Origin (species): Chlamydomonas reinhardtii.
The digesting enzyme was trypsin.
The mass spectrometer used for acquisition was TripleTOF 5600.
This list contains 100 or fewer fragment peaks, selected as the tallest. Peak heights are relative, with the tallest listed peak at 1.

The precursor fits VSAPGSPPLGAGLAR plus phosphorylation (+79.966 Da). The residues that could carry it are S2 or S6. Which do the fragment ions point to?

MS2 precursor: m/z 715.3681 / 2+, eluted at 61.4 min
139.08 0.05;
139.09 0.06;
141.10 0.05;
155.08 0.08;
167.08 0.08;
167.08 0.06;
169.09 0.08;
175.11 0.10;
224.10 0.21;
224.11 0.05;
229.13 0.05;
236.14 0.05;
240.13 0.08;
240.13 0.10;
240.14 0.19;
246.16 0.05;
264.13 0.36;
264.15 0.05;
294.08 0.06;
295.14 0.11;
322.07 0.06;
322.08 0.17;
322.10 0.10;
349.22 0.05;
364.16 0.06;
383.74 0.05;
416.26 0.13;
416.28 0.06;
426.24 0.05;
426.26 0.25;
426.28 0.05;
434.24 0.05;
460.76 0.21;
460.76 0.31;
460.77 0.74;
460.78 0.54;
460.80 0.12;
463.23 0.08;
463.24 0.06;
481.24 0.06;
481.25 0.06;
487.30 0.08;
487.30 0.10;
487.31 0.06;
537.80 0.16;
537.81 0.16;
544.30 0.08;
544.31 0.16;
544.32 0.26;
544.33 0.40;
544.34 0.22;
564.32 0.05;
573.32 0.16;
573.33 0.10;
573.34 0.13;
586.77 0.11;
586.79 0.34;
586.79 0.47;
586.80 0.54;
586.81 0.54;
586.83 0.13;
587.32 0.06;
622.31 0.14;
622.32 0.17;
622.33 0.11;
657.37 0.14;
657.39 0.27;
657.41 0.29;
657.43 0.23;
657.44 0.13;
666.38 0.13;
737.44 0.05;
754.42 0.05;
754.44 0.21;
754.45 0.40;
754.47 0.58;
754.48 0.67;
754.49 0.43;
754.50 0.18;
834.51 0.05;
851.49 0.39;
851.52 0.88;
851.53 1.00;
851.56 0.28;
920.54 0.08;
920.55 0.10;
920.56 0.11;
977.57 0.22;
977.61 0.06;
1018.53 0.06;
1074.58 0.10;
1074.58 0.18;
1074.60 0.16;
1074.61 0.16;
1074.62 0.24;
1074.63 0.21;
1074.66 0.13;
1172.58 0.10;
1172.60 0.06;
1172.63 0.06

The modification sits at S6, so the peptide is VSAPGS[Phospho]PPLGAGLAR. Compatible with y12(2+) at 586.79, y13(2+) at 622.31 and y12 at 1172.58: S6. Not compatible: S2.

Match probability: 99%
Fragment matches:
m/z 851.52: y9
m/z 460.77: y10-H3PO4(2+)
m/z 586.79: y12(2+)
m/z 754.45: y8
m/z 657.41: y7
m/z 544.32: y6
m/z 426.26: y9(2+)
m/z 977.57: y11-H3PO4
m/z 240.14: b3-H2O
m/z 322.08: int. PGS[Phospho]
m/z 1074.61: y12-H3PO4
m/z 537.81: y12-H3PO4(2+)
m/z 622.31: y13(2+)
m/z 416.26: y4
m/z 666.38: p-H3PO4(2+)
m/z 573.33: y13-H3PO4(2+)
m/z 1172.58: y12
m/z 169.09: b2-H2O
m/z 487.30: y5
m/z 920.54: y10-H3PO4
m/z 481.24: b6-H3PO4
m/z 229.13: y2-NH3
m/z 246.16: y2
m/z 737.44: y8-NH3